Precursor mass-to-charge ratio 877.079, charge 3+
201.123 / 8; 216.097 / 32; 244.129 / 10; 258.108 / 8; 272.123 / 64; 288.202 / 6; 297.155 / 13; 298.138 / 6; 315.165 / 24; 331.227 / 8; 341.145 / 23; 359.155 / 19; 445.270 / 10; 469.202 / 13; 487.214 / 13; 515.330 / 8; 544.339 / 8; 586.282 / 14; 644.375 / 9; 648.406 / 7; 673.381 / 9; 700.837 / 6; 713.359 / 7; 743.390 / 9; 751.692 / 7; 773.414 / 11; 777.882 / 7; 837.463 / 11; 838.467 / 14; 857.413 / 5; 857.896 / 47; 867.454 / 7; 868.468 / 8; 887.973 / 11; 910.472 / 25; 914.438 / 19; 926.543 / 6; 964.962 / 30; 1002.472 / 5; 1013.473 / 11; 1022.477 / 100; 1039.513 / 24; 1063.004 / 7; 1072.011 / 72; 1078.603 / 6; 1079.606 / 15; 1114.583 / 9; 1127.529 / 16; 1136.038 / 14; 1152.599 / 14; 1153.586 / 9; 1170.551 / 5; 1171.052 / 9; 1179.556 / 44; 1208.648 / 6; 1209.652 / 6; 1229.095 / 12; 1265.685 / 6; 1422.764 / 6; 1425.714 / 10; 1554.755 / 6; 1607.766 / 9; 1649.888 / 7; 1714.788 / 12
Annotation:
288.202	y2 +LR
515.330	y4 +QV
644.375	y5 +E
773.414	y6 +E
910.472	y7 +H
1039.513	y8 +E
1152.599	y9 +L
1265.685	y10 +L
1425.714	y11 +C[+57.0215]
713.359	y11^2
1554.755	y12 +E
777.882	y12^2
1714.788	y13 +C[+57.0215]
857.896	y13^2
914.438	y14^2 +I
964.962	y15^2 +T
1022.477	y16^2 +D
1072.011	y17^2 +V
1136.038	y18^2 +Q
1179.556	y19^2 +S
1229.095	y20^2 +V
272.123	b2 +[+43.0058]-EV
359.155	b3 +S
487.214	b4 +Q
586.282	b5 +V
1013.473	y16-H2O^2
1063.004	y17-H2O^2
1127.529	y18-NH3^2
1170.551	y19-H2O^2
341.145	b3-H2O
469.202	b4-H2O
244.129	a2
216.097	internal-SQ
258.108	internal-EQ
297.155	internal-VSQ-H2O
315.165	internal-VSQ
1171.052	y19-H2O^2 iso1
Likeliest peptide: [+43.0058]-EVSQVDTIC[+57.0215]EC[+57.0215]LLEHEEQVLR (almost certain, 99%)
PTMs: carbamylation on the N-terminus, carbamidomethylation on C9 and carbamidomethylation on C11
Chemical formula: C108H177N31O41S2
Theoretical neutral mass: 2628.2160 Da
Backbone bonds with an ion: 18 of 20
Source protein: Nuclear pore complex protein Nup133 (NUP133, Q8WUM0)
Protein positions: 692-712
Species: Homo sapiens

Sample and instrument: Organism(s): Homo sapiens. Recorded for this sample: strain: BT-474; material: cultured breast cancer cells; extract: full proteome, hydrophilic strong anion exchange fractionation; fraction: 23. The protease used was trypsin. Ions fragmented via HCD.